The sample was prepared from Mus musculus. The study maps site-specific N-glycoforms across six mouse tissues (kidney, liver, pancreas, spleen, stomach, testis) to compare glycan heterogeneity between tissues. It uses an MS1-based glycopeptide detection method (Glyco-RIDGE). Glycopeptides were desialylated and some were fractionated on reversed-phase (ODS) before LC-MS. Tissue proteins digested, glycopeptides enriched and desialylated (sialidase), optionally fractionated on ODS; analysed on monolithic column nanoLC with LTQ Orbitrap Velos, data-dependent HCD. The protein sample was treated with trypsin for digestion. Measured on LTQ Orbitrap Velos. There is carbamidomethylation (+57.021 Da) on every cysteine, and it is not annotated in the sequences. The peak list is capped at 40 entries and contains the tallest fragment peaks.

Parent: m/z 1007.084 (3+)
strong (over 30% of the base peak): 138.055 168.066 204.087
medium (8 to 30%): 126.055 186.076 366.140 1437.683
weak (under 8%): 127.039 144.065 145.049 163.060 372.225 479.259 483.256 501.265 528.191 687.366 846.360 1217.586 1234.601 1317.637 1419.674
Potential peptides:
  FANNTSVEPQK and an N-glycan of composition HexNAc4Hex6 (+1784.634 Da), position not fixed by the fragments [90%]
Neutral mass: 3018.230 Da
Peak annotations: oxonium HexNAc fragment 138.055 | oxonium HexNAc fragment 144.065 | oxonium HexNAc-2H2O 168.066 | oxonium HexNAc-H2O 186.076 | oxonium HexNAc 204.087 | oxonium HexHexNAc 366.140 | y3 372.225 | y4-H2O 483.256 | y4 501.265 | oxonium Hex2HexNAc 528.191 | y6 687.366 | b8-NH3 846.360 | Y0 1234.601 | Y1 1437.683